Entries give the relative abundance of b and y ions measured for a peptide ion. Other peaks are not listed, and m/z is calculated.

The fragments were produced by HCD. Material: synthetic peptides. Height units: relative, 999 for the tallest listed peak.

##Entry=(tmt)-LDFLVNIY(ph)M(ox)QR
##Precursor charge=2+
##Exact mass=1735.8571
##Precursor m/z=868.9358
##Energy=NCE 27
m/e	relative abundance	label
175.119	180	y1
303.178	60	y2
343.254	350	b1
450.213	30	y3
458.281	999	b2
605.350	200	b3
693.243	120	y4
718.434	340	b4
806.327	70	y5
817.502	400	b5
920.370	270	y6
931.545	130	b6
1019.438	140	y7
1044.629	160	b7
1132.522	100	y8
1279.590	310	y9
1287.659	60	b8
1394.617	130	y10
1562.753	50	b10

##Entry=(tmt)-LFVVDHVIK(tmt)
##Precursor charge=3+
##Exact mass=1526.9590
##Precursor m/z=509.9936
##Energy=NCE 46
m/e	relative abundance	label
343.254	599	b1
363.247	10	y4²⁺
376.276	789	y1
470.776	90	b6²⁺
489.360	999	y2
490.323	849	b2
588.428	300	y3
589.391	679	b3
688.460	170	b4
725.487	30	y4
803.486	789	b5
840.514	10	y5
940.545	10	b6

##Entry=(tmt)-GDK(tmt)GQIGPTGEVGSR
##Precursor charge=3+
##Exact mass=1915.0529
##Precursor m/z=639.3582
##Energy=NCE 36
m/e	relative abundance	label
175.119	372	y1
287.192	39	b1
319.172	98	y3
380.242	78	b3²⁺
401.706	59	y8²⁺
402.219	431	b2
408.753	98	b4²⁺
418.241	490	y4
430.217	20	y9²⁺
472.782	999	b5²⁺
529.324	529	b6²⁺
547.283	39	y5
557.835	607	b7²⁺
604.305	215	y6
606.361	39	b8²⁺
656.885	176	b9²⁺
685.396	196	b10²⁺
705.353	137	y7
749.917	862	b11²⁺
757.928	568	y13²⁺
799.451	196	b12²⁺
802.405	372	y8
815.442	78	y14²⁺
816.498	39	b4
827.962	137	b13²⁺
859.427	823	y9
871.478	333	b14²⁺
944.557	118	b5
972.511	274	y10
1057.641	59	b6
1100.569	39	y11
1114.662	78	b7
1157.591	118	y12

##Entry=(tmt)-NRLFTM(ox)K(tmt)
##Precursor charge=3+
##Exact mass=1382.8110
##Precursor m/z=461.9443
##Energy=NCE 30
m/e	relative abundance	label
250.661	741	b2²⁺
262.159	129	y2²⁺
307.203	113	b3²⁺
312.683	290	y3²⁺
344.213	113	b1
376.276	999	y1
380.737	193	b4²⁺
386.217	81	y4²⁺
431.261	306	b5²⁺
500.314	48	b2
504.779	145	b6²⁺
523.311	532	y2
624.359	580	y3
760.467	64	b4
771.427	145	y4
884.511	64	y5

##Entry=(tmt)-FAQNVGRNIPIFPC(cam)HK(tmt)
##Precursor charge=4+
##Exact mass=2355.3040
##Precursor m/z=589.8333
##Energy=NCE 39
m/e	relative abundance	label
257.171	270	y2²⁺
337.186	220	y3²⁺
376.276	529	y1
377.239	40	b1
385.713	440	y4²⁺
448.276	50	b2
459.247	100	y5²⁺
501.788	70	b7²⁺
513.335	579	y2
558.809	569	b8²⁺
564.315	20	y7²⁺
576.334	50	b3
615.351	999	b9²⁺
663.878	480	b10²⁺
673.365	230	y3
690.377	80	b4
720.420	789	b11²⁺
770.418	420	y4
789.446	30	b5
793.954	260	b12²⁺
842.480	10	b13²⁺
917.486	30	y5
922.496	20	b14²⁺
1229.695	20	b9

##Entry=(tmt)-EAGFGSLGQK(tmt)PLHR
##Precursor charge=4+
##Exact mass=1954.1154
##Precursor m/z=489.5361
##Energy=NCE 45
m/e	relative abundance	label
175.119	450	y1
261.661	20	y4²⁺
312.178	90	y2
359.213	370	b1
425.262	50	y3
430.250	330	b2
440.290	70	y5²⁺
487.271	999	b3
490.291	20	y11³⁺
504.319	60	y6²⁺
522.315	280	y4
532.830	280	y7²⁺
589.372	70	y8²⁺
632.888	30	y9²⁺
634.340	210	b4
661.399	50	y10²⁺
691.361	300	b5
778.393	140	b6
879.573	10	y5

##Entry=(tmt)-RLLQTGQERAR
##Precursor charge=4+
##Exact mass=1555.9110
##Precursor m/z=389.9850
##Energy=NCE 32
m/e	relative abundance	label
175.119	487	y1
193.639	295	b1²⁺
201.632	295	y3²⁺
246.156	371	y2
250.181	38	b2²⁺
266.154	102	y4²⁺
306.723	282	b3²⁺
358.694	384	y6²⁺
370.753	500	b4²⁺
409.217	999	y7²⁺
421.276	256	b5²⁺
437.928	218	b9³⁺
449.787	704	b6²⁺
461.607	128	b10³⁺
473.247	897	y8²⁺
513.817	397	b7²⁺
529.789	346	y9²⁺
578.338	269	b8²⁺
586.331	269	y10²⁺
612.439	115	b3
716.380	38	y6
817.427	26	y7
898.567	51	b6

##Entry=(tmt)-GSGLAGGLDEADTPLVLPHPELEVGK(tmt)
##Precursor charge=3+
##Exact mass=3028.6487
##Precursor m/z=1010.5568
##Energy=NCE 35
m/e	relative abundance	label
287.192	20	b1
374.224	30	b2
376.276	70	y1
431.245	40	b3
433.297	220	y2
500.797	60	y7²⁺
532.366	170	y3
544.329	150	b4
569.327	60	y8²⁺
615.366	240	b5
617.853	90	y9²⁺
661.408	120	y4
672.388	100	b6
674.395	50	y10²⁺
723.930	10	y11²⁺
729.409	160	b7
774.492	140	y5
828.998	30	y13²⁺
842.493	210	b8
879.522	30	y14²⁺
903.535	70	y6
957.520	240	b9
1000.588	999	y7
1015.541	10	b19²⁺
1086.563	150	b10
1137.646	100	y8
1157.600	110	b11
1234.699	410	y9
1272.627	330	b12
1347.783	70	y10
1373.675	280	b13
1446.852	20	y11
1583.811	90	b15
1656.989	30	y13
1682.880	70	b16
1795.964	60	b17

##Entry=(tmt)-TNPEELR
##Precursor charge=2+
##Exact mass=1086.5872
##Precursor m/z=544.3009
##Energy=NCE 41
m/e	relative abundance	label
175.119	839	y1
288.203	999	y2
331.218	230	b1
417.246	250	y3
445.261	879	b2
542.314	50	b3
546.288	10	y4
643.341	430	y5
671.356	440	b4
757.384	150	y6
800.399	549	b5

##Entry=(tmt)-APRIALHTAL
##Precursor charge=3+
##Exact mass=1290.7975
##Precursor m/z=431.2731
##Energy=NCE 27
m/e	relative abundance	label
132.102	96	y1
203.139	144	y2
277.684	36	b3²⁺
301.207	24	b1
304.187	36	y3
369.745	24	b5²⁺
426.287	385	b6²⁺
494.816	999	b7²⁺
545.340	241	b8²⁺
580.859	180	b9²⁺
851.566	12	b6

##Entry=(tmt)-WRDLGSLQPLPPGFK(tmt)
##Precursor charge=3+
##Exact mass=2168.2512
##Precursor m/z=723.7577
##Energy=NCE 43
m/e	relative abundance	label
262.176	10	y2²⁺
286.679	30	b2²⁺
339.213	420	y4²⁺
344.192	230	b3²⁺
376.276	430	y1
387.739	290	y5²⁺
400.734	20	b4²⁺
416.250	50	b1
429.245	40	b5²⁺
472.761	290	b6²⁺
523.344	230	y2
529.303	220	b7²⁺
572.351	50	b2
580.366	609	y3
593.333	739	b8²⁺
641.859	100	b9²⁺
677.418	999	y4
687.378	90	b3
698.401	20	b10²⁺
774.471	569	y5
800.462	10	b4
857.483	30	b5
887.555	20	y6
897.499	10	b14²⁺
944.515	100	b6
1057.599	130	b7
1185.658	130	b8
1282.711	10	b9

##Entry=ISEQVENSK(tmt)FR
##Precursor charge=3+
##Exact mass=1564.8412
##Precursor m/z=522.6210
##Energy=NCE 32
m/e	relative abundance	label
175.119	50	y1
201.123	80	b2
440.764	60	y5²⁺
505.285	150	y6²⁺
554.819	170	y7²⁺
618.849	220	y8²⁺
683.370	460	y9²⁺
726.886	999	y10²⁺

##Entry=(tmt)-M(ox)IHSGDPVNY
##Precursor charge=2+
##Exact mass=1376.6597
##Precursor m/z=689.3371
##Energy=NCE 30
m/e	relative abundance	label
182.081	30	y1
296.124	150	y2
377.206	30	b1
386.205	20	b5²⁺
443.718	999	b6²⁺
490.290	30	b2
492.245	410	y4
541.779	190	b8²⁺
598.800	140	b9²⁺
627.349	50	b3
714.381	10	b4
771.402	10	b5
886.429	120	b6
1082.550	20	b8

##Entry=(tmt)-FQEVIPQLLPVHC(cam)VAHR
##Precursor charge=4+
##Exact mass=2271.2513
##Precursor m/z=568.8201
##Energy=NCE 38
m/e	relative abundance	label
175.119	120	y1
312.178	30	y2
377.239	130	b1
383.215	60	y3
390.190	160	y6²⁺
439.724	20	y7²⁺
476.263	20	y12³⁺
482.283	70	y4
488.251	160	y8²⁺
505.297	240	b2
544.793	40	y9²⁺
601.335	10	y10²⁺
634.340	999	b3
642.314	180	y5
713.890	20	y12²⁺
733.408	579	b4
779.373	150	y6
846.492	100	b5
878.441	40	y7
884.488	20	y15²⁺
975.494	629	y8
1088.578	100	y9
1201.662	70	y10